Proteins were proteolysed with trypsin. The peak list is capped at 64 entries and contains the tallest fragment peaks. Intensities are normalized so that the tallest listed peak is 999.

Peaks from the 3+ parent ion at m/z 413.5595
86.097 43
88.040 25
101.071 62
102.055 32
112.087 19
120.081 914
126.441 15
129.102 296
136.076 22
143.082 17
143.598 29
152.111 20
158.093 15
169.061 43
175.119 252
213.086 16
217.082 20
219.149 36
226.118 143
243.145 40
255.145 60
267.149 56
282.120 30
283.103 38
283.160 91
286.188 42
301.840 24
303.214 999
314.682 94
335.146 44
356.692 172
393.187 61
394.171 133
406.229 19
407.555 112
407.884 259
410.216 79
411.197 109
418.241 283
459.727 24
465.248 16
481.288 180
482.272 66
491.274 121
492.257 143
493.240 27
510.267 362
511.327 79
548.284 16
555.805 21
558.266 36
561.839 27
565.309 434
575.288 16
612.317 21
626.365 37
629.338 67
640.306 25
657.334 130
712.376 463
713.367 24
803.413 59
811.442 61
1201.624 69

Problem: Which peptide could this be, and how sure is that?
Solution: QGNKVFFDKR
Chance of being right: 99%

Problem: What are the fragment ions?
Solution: 88.040 immonium D | 101.071 a1 | 112.087 immonium R-NH3 | 120.081 immonium F | 143.598 y2-NH3^2 | 152.111 y2^2 | 158.093 a2 | 169.061 b2-NH3 | 175.119 y1 | 243.145 internal NK | 255.145 b5-H2O^2 | 282.120 b3-H2O | 283.103 b3-NH3 | 283.160 y4^2 | 286.188 y2-NH3 | 303.214 y2 | 356.692 y5^2 | 406.229 y6^2 | 407.555 prec-H2O^3 | 407.884 prec-NH3^3 | 410.216 b4-H2O | 411.197 b4-NH3 | 418.241 y3 | 459.727 b8-H2O^2 | 510.267 b5-NH3 | 548.284 y4-NH3 | 555.805 y9^2 | 565.309 y4 | 657.334 b6-NH3 | 712.376 y5 | 803.413 b7-H2O | 811.442 y6